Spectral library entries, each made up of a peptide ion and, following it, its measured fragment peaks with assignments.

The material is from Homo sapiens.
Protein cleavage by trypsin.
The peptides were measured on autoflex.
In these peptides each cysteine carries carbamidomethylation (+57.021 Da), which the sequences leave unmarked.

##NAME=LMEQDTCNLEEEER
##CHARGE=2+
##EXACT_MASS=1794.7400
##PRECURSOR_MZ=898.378
# mass/charge | Int. | Ion
231.117 | 25 | 
245.133 | 20 | b2
247.136 | 18 | 
283.122 | 21 | 
287.126 | 20 | 
360.116 | 18 | 
363.095 | 20 | 
374.174 | 23 | b3
414.234 | 19 | 
419.229 | 20 | 
433.202 | 21 | y3
466.200 | 21 | 
486.313 | 25 | 
503.177 | 30 | 
515.145 | 25 | 
532.276 | 28 | 
562.241 | 18 | y4
590.245 | 27 | y9 2+
617.259 | 43 | b5
639.751 | 18 | 
643.267 | 20 | 
676.849 | 18 | 
691.285 | 55 | y5
692.290 | 63 | 
711.799 | 17 | y11 2+
714.309 | 28 | 
718.315 | 21 | b6
742.797 | 19 | 
758.357 | 28 | 
758.787 | 20 | 
758.800 | 19 | 
768.296 | 27 | 
776.309 | 21 | y12 2+
776.340 | 21 | 
776.811 | 43 | 
777.316 | 81 | 
804.367 | 35 | y6
818.991 | 27 | 
826.294 | 19 | 
842.335 | 55 | 
846.390 | 23 | 
873.651 | 18 | 
875.835 | 26 | 
878.352 | 70 | b7
880.360 | 18 | 
881.356 | 30 | 
889.369 | 69 | p-H2O 2+
889.422 | 20 | 
890.411 | 32 | 
915.273 | 18 | 
916.516 | 30 | 
916.534 | 28 | 
917.525 | 100 | 
917.547 | 34 | 
918.417 | 38 | y7
953.514 | 19 | 
1008.386 | 18 | 
1078.449 | 32 | y8
1079.440 | 26 | 
1079.464 | 38 | 
1180.518 | 20 | 
1295.538 | 27 | 
1423.566 | 22 | 
1449.643 | 20 | 
END
Certainty: 99%